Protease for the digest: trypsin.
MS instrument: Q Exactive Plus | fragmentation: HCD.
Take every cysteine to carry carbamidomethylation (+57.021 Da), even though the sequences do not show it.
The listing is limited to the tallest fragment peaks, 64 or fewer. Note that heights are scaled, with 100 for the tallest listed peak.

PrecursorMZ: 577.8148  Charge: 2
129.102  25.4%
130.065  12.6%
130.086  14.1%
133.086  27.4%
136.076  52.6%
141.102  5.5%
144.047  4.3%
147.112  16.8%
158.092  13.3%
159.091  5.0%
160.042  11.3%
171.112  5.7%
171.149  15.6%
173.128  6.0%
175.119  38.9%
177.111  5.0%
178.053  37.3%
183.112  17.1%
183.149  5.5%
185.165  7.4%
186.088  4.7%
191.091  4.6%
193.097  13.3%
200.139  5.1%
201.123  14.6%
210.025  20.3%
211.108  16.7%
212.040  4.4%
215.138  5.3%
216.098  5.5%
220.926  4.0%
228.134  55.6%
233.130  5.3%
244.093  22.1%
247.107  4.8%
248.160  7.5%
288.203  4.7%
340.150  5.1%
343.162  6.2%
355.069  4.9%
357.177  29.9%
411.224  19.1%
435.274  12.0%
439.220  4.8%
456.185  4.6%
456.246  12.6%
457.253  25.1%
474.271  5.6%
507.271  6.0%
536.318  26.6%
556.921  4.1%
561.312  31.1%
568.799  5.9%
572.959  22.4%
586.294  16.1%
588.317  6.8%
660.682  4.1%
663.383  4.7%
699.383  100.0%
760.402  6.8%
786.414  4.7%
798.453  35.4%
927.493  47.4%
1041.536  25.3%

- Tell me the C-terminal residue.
  Arginine, symbol R.

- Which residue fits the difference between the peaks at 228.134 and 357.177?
  Gap: 129.043 | Match: glutamate (E) | Residue mass: 129.043

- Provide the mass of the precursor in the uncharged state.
  Mass (neutral) 1153.615 Da, computed as (m/z − 1.00728) × 2.

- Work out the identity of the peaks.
  175.12 is y1+ +R; 288.20 is y2+ +L; 435.27 is y3+ +F; 536.32 is y4+ +T; 699.38 is y5+ +Y; 798.45 is y6+ +V; 927.49 is y7+ +E; 1041.54 is y8+ +N; 228.13 is b2+ +IN; 357.18 is b3+ +E; 456.25 is b4+ +V; 158.09 is y1-NH3+; 211.11 is b2-NH3+; 340.15 is b3-NH3+; 439.22 is b4-NH3+; 200.14 is a2+; 216.10 is internal-NE-CO; 244.09 is internal-NE; 343.16 is internal-NEV; 136.08 is Imm-Y

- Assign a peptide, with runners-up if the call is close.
  INEVYTFLR
Match confidence: 0.99